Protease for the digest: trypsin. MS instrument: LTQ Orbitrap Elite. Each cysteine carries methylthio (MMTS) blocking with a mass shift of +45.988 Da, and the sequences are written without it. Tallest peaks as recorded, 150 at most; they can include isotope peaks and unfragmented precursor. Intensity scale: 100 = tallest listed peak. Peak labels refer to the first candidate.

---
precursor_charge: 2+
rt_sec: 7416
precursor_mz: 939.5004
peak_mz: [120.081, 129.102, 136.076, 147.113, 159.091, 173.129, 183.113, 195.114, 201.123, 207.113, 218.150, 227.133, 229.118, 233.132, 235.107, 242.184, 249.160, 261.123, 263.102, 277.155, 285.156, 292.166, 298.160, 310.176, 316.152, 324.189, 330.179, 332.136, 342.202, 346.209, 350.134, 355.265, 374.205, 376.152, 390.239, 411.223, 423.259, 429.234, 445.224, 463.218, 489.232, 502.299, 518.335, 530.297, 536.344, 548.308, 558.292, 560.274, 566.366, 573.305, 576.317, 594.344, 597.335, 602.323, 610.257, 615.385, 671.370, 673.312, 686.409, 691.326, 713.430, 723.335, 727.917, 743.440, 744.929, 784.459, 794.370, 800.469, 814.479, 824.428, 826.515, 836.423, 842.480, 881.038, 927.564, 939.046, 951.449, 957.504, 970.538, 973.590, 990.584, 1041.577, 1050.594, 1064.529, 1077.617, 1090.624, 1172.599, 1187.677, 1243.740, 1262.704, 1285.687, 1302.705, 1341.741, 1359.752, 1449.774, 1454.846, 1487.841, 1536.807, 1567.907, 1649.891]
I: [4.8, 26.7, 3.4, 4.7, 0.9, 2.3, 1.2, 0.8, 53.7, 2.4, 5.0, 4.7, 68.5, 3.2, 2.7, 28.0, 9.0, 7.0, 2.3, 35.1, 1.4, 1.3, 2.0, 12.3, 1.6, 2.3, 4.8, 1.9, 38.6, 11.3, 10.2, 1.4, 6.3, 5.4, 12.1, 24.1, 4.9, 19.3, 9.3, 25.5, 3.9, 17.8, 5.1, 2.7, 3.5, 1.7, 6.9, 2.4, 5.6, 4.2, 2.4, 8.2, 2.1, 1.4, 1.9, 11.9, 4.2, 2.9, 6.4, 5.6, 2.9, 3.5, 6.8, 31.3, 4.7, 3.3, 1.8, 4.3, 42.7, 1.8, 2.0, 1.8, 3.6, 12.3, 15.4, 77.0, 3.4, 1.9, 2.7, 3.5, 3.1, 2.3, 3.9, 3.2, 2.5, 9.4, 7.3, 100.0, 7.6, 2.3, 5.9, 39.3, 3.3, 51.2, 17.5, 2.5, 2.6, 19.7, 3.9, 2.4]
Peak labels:
147.113: y(1) +K
218.150: y(2) +A
346.209: y(3) +Q
502.299: y(5) +GV
615.385: y(6) +L
743.440: y(8) +GA
814.479: y(9) +A
927.564: y(10) +I
1090.624: y(11) +Y
1187.677: y(12) +P
594.344: y(12)²⁺
1302.705: y(13) +D
1449.774: y(14) +F
1536.807: y(15) +S
1649.891: y(16) +L
229.118: b(2) +DI
342.202: b(3) +L
429.234: b(4) +S
691.326: b(6) +FD
951.449: b(8) +PY
1064.529: b(9) +I
129.102: y(1)-H2O
1285.687: y(13)-NH3
324.189: b(3)-H2O
411.223: b(4)-H2O
558.292: b(5)-H2O
201.123: a(2)
207.113: int. SF-CO
235.107: int. SF
249.160: int. YI-CO
261.123: int. PY
263.102: int. FD
277.155: int. YI
285.156: int. GVQ
350.134: int. SFD
374.205: int. PYI
376.152: int. DPY
463.218: int. LSFD
489.232: int. DPYI
573.305: int. PYIAGA
120.081: imm(F)
136.076: imm(Y)
Proposed peptide: DILSFDPYIAGALGVQAK, 99%
Modified residues: none
Mass error: -3.8 ppm
Intensity explained: 67%
Backbone bonds with an ion: 14 of 17
Protein: Uncharacterized protein (POCTA_138.1.T0090058, A0A8S1SCR8)
Location: 6646-6663
Stretches of unproven order: D1-I2, G11-A12, G14-V15